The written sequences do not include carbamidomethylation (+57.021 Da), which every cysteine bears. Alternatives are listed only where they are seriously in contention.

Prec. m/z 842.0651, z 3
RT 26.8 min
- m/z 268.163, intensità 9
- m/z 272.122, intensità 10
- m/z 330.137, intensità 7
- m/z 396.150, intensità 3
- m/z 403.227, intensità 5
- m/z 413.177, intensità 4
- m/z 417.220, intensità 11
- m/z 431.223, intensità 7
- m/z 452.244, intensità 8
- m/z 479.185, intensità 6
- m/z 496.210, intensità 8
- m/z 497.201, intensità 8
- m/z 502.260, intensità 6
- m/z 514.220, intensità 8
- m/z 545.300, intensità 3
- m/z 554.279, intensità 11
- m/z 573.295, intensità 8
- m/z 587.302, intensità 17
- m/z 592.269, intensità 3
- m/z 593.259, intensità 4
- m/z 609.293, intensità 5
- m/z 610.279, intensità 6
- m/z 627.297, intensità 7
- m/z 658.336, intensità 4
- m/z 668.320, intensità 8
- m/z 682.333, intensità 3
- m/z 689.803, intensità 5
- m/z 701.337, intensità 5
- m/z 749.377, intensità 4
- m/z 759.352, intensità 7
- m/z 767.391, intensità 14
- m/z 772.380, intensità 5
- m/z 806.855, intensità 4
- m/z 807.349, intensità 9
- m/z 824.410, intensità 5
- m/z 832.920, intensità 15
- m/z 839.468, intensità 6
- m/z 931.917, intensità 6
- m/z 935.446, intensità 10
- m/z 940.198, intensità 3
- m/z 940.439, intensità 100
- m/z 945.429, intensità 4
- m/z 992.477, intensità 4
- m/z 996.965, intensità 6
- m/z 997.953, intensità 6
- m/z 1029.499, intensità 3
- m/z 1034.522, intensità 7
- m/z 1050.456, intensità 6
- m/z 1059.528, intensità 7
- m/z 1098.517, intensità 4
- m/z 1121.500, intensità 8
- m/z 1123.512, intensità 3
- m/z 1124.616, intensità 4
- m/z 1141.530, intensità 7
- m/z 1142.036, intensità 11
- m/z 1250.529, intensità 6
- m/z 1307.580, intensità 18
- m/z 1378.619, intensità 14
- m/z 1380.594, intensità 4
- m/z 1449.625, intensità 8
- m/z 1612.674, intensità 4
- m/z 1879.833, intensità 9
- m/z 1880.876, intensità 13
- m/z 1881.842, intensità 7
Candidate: NQSTTIPGLYAAGEADYAFHGANR
Confidence: 0.99
Modifications: none; Elemental formula: C110H162N32O37; Monoisotopic mass: 2523.1779 Da; Precursor mass error: -1.7 ppm; Intensity explained: 59%; Bond coverage: 16 of 23; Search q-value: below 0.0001; Neutral mass: 2523.173 Da; Order not fixed by the main ion series: N1-Q2, P7-L9, G21-R24
Fragment annotation:
268.163 internal IPG
330.137 b(3)
413.177 b(4)-18
417.220 y(4)
431.223 internal PGLY
497.201 internal DYAF
502.260 internal PGLYA
514.220 b(5)-18
554.279 y(5)
573.295 internal PGLYAA
627.297 b(6)-18
689.803 y(13)^2+
701.337 y(6)
772.380 y(7)
806.855 y(15)^2+
931.917 y(18)-17^2+
935.446 y(8)
940.439 y(18)^2+
996.965 y(19)^2+
1050.456 y(9)
1121.500 y(10)
1141.530 y(22)^2+
1142.036 y(22)^2+ 13C
1250.529 y(11)
1307.580 y(12)
1378.619 y(13)
1449.625 y(14)
1612.674 y(15)
1879.833 y(18)

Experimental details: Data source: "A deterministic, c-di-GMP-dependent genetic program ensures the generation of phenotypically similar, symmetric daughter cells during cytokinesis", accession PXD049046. The specimen is from Myxococcus xanthus. Sample details: material: cells; treatment: biotin 100 µM and cephalexin 35 µg/ml; time: 4 h; medium: 1% CTT liquid medium; extract: streptavidin enrichment of biotinylated proteins, on-bead tryptic digest. Digestion: trypsin. Acquisition: HCD on Orbitrap Exploris 480.